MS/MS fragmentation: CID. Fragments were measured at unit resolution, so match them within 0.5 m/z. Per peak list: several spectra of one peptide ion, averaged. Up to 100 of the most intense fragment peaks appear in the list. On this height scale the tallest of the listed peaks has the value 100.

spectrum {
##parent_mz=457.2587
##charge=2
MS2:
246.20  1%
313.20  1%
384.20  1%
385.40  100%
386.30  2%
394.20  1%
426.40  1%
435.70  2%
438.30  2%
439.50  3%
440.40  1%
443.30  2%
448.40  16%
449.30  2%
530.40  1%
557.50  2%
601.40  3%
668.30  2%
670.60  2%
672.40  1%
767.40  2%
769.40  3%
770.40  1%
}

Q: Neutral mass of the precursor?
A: 912.503 Da [(m/z − 1.00728) × 2].

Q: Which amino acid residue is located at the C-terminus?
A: The residue is lysine (K).

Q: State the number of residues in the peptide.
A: The peptide is 10 residues long.

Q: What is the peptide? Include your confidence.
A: GSPAANVAVK
Match probability: 0.99
Alternatives: none found

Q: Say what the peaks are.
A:
  385.40 y8^2
  448.40 prec-H2O^2
  601.40 y6
  769.40 y8
  246.20 y2
  770.40 y8 13C
  384.20 b5

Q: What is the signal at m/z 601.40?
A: The signal at m/z 601.40 corresponds to y6, namely the last 6 residues (ANVAVK), charge 1+.

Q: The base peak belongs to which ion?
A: m/z 385.40 = y8^2; the last 8 residues (PAANVAVK), charge 2+.